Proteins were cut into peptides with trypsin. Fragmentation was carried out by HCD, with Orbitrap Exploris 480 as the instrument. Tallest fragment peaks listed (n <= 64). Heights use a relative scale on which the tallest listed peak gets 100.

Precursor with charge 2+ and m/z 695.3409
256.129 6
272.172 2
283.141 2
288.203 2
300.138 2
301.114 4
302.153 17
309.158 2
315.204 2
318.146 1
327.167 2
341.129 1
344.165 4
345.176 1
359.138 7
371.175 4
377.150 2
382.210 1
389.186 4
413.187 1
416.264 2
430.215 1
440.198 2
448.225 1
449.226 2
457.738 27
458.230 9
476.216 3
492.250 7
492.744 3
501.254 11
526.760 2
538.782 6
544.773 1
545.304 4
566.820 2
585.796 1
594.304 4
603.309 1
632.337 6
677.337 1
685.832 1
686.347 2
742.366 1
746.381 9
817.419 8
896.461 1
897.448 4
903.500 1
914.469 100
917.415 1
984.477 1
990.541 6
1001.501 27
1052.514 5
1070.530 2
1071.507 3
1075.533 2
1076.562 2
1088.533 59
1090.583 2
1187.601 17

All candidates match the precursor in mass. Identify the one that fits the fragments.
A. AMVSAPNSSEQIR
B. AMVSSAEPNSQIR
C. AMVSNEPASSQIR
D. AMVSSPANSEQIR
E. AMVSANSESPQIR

D, i.e. AMVSSPANSEQIR.

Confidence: almost certain, 99%
Annotation: 914.469 [y8] | 1088.533 [y10] | 1001.501 [y9] | 457.738 [y8++] | 1187.601 [y11] | 302.153 [b3] | 501.254 [y9++] | 746.381 [y6] | 817.419 [y7] | 492.250 [y9-H2O++] | 256.129 [internal-SPA] | 632.337 [y5] | 594.304 [y11++] | 389.186 [b4] | 897.448 [y8-NH3] | 371.175 [b4-H2O] | 545.304 [y4] | 476.216 [b5] | 1071.507 [y10-NH3] | 492.744 [y9-NH3++] | 1070.530 [y10-H2O] | 416.264 [y3] | 449.226 [y8-NH3++] | 300.138 [internal-MVS-H2O] | 288.203 [y2] | 283.141 [internal-PAN] | 896.461 [y8-H2O] | 448.225 [a5] | 318.146 [internal-MVS] | 585.796 [y11-NH3++] | 544.773 [y10++] | 984.477 [y9-NH3]